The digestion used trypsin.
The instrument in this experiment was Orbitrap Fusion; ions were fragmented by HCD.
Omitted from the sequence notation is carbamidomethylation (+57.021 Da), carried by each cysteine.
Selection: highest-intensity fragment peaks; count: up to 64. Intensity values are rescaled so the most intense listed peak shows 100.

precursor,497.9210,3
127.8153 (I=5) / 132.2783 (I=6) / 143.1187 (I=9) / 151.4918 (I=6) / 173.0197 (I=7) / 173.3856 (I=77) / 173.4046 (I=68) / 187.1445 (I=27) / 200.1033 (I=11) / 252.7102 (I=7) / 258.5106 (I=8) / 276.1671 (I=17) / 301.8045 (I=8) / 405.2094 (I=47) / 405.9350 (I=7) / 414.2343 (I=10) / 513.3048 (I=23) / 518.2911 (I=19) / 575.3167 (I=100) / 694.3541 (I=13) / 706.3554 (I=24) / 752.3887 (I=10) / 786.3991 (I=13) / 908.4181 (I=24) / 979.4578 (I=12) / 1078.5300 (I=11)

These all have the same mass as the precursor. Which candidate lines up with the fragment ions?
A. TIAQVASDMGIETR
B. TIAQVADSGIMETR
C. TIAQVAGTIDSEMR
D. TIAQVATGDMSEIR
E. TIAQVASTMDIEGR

A: TIAQVASDMGIETR.

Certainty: near certain
Ions assigned:
  276.17 y2
  405.21 y3
  518.29 y4
  575.32 y5
  706.36 y6
  908.42 y8
  979.46 y9
  1078.53 y10
  414.23 b4
  513.30 b5
  786.40 b8
  187.14 a2
  200.10 int AQ